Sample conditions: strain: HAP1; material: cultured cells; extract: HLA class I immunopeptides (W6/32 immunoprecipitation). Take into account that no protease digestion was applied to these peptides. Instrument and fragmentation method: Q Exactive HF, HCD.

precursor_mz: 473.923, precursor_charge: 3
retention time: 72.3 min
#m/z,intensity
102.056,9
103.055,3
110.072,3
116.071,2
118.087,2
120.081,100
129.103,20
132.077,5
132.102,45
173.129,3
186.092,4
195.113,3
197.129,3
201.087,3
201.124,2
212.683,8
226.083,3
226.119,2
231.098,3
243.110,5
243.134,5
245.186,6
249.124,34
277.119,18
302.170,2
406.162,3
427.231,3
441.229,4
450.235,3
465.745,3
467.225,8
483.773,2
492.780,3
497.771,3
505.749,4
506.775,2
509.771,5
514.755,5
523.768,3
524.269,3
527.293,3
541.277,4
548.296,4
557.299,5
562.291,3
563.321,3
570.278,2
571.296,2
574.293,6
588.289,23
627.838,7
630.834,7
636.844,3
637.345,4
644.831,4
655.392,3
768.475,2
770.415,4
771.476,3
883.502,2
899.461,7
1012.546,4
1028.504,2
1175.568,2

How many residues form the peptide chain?
11 residues.

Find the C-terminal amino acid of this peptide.
Leucine or isoleucine (L/I).

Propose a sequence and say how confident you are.
FEEDKQRIELL - 99%

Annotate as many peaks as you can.
132.102	y1
245.186	y2
771.476	y6
636.844	y10 2+
277.119	b2
406.162	b3
467.225	b7 2+
523.768	b8 2+
1175.568	b9
588.289	b9 2+
644.831	b10 2+
563.321	y9-H2O 2+
627.838	y10-H2O 2+
249.124	a2
243.134	int. IE
527.293	int. QRIE
102.056	Imm-E
120.081	Imm-F
524.269	b8 2+ 13C
637.345	y10 2+ 13C

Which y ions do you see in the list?
y1, y2, y6 and y10.